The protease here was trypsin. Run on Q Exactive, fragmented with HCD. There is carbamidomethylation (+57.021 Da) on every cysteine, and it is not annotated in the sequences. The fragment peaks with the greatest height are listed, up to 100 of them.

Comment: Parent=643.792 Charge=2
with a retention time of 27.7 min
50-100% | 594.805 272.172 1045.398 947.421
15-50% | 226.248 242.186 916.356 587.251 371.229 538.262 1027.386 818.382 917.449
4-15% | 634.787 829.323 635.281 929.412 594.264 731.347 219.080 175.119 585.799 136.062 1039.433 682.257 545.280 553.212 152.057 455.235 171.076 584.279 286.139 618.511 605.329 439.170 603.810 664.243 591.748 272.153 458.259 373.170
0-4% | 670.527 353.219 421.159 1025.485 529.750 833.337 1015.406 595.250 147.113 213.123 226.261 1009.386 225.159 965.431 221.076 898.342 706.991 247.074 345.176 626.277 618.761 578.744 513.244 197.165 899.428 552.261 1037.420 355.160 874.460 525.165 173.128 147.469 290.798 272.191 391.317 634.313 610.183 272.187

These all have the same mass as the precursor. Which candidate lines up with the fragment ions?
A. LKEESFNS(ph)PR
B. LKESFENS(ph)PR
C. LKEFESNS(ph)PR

LKESFENS(ph)PR, candidate B. The matched b and y ions number 10 for A, 14 for B and 10 for C.

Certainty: firm
Fragment annotation: y1 (175.12) | y2 (272.17) | y3 (439.17) | y4 (553.21) | y5 (682.26) | y6 (829.32) | y7 (916.36) | y8 (1045.40) | y9(2+) (587.25) | b2 (242.19) | b3 (371.23) | b4 (458.26) | b5 (605.33) | b8 (1015.41) | y3-18 (421.16) | y4-98 (455.24) | y5-98 (584.28) | y5-18 (664.24) | y6-98 (731.35) | y7-98 (818.38) | y7-18 (898.34) | y8-98 (947.42) | y8-18 (1027.39) | y9-98(2+) (538.26) | b2-17 (225.16) | b3-18 (353.22) | p-98(2+) (594.81) | p-18(2+) (634.79) | p-17(2+) (635.28) | internal KES (345.18)